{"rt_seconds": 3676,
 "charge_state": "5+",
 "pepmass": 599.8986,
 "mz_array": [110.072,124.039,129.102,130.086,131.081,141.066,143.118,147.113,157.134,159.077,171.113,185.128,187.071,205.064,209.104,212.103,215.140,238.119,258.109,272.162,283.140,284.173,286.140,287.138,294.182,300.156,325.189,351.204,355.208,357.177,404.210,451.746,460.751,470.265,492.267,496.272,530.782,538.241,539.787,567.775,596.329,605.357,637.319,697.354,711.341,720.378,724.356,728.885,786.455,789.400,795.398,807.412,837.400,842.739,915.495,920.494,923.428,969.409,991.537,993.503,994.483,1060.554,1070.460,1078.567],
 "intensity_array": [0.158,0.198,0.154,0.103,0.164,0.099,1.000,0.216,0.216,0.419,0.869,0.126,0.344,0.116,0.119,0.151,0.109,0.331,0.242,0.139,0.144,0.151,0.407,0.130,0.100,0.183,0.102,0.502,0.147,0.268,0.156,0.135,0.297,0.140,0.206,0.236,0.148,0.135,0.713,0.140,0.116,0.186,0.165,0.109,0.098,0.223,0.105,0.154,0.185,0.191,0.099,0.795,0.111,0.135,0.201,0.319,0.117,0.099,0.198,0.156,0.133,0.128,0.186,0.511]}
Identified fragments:
| m/z | ion |
|---|---|
| 147.113 | y1 |
| 284.173 | y2 |
| 355.208 | y3 |
| 492.267 | y4 |
| 605.357 | y5 |
| 720.378 | y6 |
| 807.412 | y7 |
| 404.210 | y7(2+) |
| 920.494 | y8 |
| 460.751 | y8(2+) |
| 991.537 | y9 |
| 496.272 | y9(2+) |
| 1078.567 | y10 |
| 539.787 | y10(2+) |
| 596.329 | y11(2+) |
| 728.885 | y14(2+) |
| 842.739 | y24(3+) |
| 171.113 | b2 |
| 286.140 | b3 |
| 357.177 | b4 |
| 470.265 | b5 |
| 129.102 | y1-H2O |
| 130.086 | y1-NH3 |
| 789.400 | y7-H2O |
| 451.746 | y8-H2O(2+) |
| 1060.554 | y10-H2O |
| 530.782 | y10-H2O(2+) |
| 143.118 | a2 |
| 131.081 | internal SA-CO |
| 141.066 | internal SA-H2O |
| 157.134 | internal AL-CO |
| 159.077 | internal SA |
| 185.128 | internal AL |
| 187.071 | internal AD |
| 209.104 | internal AH |
| 215.140 | internal LT |
| 258.109 | internal ADA |
| 272.162 | internal ALS |
| 300.156 | internal DAL |
| 110.072 | H immonium |
Possible peptides:
#1 VADALTNAVAHVDDM[+15.9949]PN[-17.0265]ALSALSDLHAHK: favoured, 65%

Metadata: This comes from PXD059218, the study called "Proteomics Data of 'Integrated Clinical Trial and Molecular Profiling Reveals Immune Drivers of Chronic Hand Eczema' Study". The sample comes from Homo sapiens. Proteins were proteolysed with trypsin. The peptide ions were fragmented by HCD; the mass spectrometer was Orbitrap Exploris 480.